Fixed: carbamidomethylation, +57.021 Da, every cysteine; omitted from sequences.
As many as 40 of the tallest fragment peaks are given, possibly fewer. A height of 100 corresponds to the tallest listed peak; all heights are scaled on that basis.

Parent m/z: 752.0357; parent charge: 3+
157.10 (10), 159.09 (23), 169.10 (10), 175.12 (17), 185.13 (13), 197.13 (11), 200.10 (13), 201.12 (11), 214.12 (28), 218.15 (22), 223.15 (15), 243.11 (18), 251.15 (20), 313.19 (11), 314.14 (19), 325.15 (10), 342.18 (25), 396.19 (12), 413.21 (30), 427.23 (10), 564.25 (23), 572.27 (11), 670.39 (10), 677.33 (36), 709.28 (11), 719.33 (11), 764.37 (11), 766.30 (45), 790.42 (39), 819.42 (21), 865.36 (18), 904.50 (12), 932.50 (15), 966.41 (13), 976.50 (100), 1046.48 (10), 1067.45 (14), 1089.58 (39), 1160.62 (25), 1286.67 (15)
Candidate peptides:
* SATAEFVLPTAVTTVGSECDAK, 90%
PTMs: only the fixed ones | Monoisotopic mass: 2253.0835 Da | Matched intensity: 19% | Order not shown by the fragments: S1-L8, P9-V12, S17-D20, A21-K22
Ions assigned:
157.10 10 ?
159.09 23 ?
169.10 10 ?
175.12 17 ?
185.13 13 ?
197.13 11 ?
200.10 13 ?
201.12 11 y2-NH3
214.12 28 ?
218.15 22 y2
223.15 15 ?
243.11 18 ?
251.15 20 ?
313.19 11 ?
314.14 19 ?
325.15 10 ?
342.18 25 ?
396.19 12 ?
413.21 30 ?
427.23 10 ?
564.25 23 ?
572.27 11 ?
670.39 10 ?
677.33 36 ?
709.28 11 y6
719.33 11 ?
764.37 11 ?
766.30 45 y7
790.42 39 ?
819.42 21 b8
865.36 18 y8
904.50 12 ?
932.50 15 ?
966.41 13 y9
976.50 100 ?
1046.48 10 ?
1067.45 14 y10
1089.58 39 ?
1160.62 25 ?
1286.67 15 ?

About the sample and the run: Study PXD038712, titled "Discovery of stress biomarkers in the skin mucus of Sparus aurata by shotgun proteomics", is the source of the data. Species of origin: Sparus aurata. Recorded for this sample: material: skin mucus; treatment: hypoxia. Enzyme used for proteolysis: trypsin. Source instrument: Q Exactive.